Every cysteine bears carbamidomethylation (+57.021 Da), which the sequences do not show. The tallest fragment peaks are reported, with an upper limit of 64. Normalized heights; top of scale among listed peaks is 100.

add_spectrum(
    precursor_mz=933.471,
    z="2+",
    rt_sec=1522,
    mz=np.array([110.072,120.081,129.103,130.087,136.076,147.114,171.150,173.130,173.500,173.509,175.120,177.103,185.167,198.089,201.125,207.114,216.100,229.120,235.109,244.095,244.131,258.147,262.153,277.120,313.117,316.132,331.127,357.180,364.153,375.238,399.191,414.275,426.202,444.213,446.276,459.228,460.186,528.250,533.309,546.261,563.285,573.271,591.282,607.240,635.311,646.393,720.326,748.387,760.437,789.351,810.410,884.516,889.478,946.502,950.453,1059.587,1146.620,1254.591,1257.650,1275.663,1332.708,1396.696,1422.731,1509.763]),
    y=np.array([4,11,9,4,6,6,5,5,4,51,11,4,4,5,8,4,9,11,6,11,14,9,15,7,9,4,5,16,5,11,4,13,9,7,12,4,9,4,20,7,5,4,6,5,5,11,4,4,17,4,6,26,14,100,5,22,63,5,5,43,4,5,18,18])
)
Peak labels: F immonium 120.081 | y1 175.120 | int QS-H2O 198.089 | a2 201.125 | int SF-CO 207.114 | int QS 216.100 | b2 229.120 | int SF 235.109 | int DQ 244.095 | int SLG 258.147 | y2 262.153 | int FE 277.120 | int DQS-H2O 313.117 | int DQS 331.127 | b3 357.180 | int SFE 364.153 | y3 375.238 | b4-H2O 426.202 | b4 444.213 | y4 446.276 | y5 533.309 | a5 563.285 | b5-H2O 573.271 | b5 591.282 | y6 646.393 | b6 720.326 | y7 760.437 | b7-H2O 789.351 | y15-H2O²⁺ 810.410 | y8 889.478 | y9 946.502 | y10 1059.587 | y11 1146.620 | y12-H2O 1257.650 | y12 1275.663 | y13 1422.731 | y14 1509.763
Peptide: IDQSFESLGENLSALSR
Match confidence: 0.99
Bond coverage: 15 of 16; Order not shown by the fragments: I1-D2

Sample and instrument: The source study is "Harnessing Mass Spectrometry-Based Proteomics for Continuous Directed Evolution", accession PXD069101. Source species: Saccharomyces cerevisiae. Sample conditions: method: nano C18 LC, Orbitrap Fusion DDA, label-free. The digestion used trypsin. Precursor fragmentation: HCD.